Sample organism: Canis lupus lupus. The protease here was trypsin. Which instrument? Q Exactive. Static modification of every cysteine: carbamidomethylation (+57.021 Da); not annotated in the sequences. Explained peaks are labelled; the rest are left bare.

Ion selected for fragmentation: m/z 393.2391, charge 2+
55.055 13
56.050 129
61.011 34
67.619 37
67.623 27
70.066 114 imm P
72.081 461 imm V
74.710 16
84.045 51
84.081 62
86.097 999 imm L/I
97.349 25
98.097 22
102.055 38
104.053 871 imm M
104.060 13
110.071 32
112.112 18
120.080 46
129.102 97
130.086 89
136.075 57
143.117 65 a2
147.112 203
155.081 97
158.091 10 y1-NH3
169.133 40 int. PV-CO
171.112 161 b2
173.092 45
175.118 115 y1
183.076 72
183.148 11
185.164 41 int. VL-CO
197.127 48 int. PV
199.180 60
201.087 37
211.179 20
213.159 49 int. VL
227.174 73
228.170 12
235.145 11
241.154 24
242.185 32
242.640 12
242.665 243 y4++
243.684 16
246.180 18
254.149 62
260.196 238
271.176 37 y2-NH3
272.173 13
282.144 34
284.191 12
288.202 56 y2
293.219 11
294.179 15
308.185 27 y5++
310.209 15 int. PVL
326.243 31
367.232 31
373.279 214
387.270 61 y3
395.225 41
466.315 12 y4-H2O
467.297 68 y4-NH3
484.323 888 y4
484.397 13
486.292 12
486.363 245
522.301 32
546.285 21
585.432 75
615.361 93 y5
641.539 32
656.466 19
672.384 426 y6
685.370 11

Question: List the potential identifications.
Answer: LGMPVLR - confident, 99%

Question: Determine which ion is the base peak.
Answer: At m/z 86.097: imm L/I, corresponding to the immonium ion of leucine or isoleucine.